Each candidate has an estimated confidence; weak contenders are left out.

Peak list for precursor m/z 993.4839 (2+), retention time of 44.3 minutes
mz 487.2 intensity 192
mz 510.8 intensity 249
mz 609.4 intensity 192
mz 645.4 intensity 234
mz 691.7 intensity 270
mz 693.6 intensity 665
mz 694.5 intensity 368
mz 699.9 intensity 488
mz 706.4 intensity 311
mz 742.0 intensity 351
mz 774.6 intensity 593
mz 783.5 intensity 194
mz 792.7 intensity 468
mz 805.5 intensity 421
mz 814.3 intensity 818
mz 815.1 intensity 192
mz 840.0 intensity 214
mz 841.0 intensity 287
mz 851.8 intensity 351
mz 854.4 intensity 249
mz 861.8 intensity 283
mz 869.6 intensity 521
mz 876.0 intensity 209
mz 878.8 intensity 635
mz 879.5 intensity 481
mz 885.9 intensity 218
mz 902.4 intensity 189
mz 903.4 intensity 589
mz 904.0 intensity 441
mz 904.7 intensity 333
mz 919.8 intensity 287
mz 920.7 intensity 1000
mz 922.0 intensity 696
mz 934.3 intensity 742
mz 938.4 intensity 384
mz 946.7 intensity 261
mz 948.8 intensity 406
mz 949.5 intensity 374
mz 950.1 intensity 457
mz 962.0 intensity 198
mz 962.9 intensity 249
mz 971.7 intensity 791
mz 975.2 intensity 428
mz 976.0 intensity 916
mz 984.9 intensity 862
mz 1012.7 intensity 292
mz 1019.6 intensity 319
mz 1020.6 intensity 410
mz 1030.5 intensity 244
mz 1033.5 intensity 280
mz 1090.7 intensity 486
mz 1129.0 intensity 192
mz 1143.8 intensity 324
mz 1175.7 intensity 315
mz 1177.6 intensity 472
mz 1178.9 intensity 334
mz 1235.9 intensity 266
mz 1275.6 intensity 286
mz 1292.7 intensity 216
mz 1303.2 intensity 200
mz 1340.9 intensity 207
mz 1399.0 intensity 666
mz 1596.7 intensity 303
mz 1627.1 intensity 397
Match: TQENDGYSAVQVGFVDKK at M+1
Confidence: very high
Cleavages seen: 9 of 17 | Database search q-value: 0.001 | Taxon: Butyrivibrio fibrisolvens | Neutral mass: 1984.953 Da (M+1 peak)
Assignments:
- y_9^2, 510.8
- b_6, 645.4
- y_6, 693.6
- y_6 iso1, 694.5
- y_7, 792.7
- y_15^2, 814.3
- y_16^2, 878.8
- y_8, 920.7
- y_9, 1019.6
- y_10, 1090.7
- b_11-18, 1175.7
- y_11, 1177.6
- b_12-17, 1275.6
- b_12, 1292.7
- y_12, 1340.9
- y_15, 1627.1

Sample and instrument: Proteins were proteolysed with trypsin. Fragmentation used: CID. Expect fragment mass errors of up to 0.5 m/z.